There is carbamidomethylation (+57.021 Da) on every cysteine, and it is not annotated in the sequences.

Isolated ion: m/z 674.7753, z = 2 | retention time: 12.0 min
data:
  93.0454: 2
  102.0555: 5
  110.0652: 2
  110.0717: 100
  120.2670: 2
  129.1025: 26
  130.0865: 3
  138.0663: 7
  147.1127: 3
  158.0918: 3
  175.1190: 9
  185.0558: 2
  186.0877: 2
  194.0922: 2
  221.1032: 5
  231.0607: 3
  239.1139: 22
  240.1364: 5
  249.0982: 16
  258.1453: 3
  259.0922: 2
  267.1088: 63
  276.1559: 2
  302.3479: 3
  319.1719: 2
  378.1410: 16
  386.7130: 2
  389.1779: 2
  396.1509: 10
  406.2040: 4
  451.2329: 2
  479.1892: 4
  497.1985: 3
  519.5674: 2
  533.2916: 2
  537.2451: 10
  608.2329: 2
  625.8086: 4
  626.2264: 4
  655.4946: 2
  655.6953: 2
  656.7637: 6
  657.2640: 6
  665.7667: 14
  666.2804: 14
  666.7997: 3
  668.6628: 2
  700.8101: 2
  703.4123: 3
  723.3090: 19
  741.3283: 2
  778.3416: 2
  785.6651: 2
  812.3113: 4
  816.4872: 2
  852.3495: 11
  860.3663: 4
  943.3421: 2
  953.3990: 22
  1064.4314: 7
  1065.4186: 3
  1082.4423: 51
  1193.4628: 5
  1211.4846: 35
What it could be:
#1 HEETEGEMSGSR - confident
PTMs: none; Matched intensity: 77%; Bonds covered: 9 of 11; Precursor neutral mass: 1347.536 Da; Order taken from the database: G6-E7, G10-S11
Assigned peaks:
y1: 175.1190
y3: 319.1719
y4: 406.2040
y5: 537.2451
y7: 723.3090
y8: 852.3495
y9: 953.3990
y10: 1082.4423
y11: 1211.4846
b2: 267.1088
b3: 396.1509
b4: 497.1985
b7: 812.3113
b8: 943.3421
y1-NH3: 158.0918
y4-NH3: 389.1779
y10-H2O: 1064.4314
y10-NH3: 1065.4186
y11-H2O: 1193.4628
b2-H2O: 249.0982
b3-H2O: 378.1410
b4-H2O: 479.1892
b5-H2O: 608.2329
a2: 239.1139
prec-H2O++: 665.7667
internal EE: 259.0922
immonium E: 102.0555
immonium H: 110.0717

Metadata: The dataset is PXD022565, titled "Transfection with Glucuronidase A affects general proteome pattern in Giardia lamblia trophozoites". Sample source (organism): Giardia duodenalis assemblage B. Conditions of this sample: strain: WBC6; material: trophozoites; genotype: wild type (untransfected); medium: modified TYI-S-33. Digestion was done with trypsin. Which instrument and fragmentation? Q Exactive HF and HCD.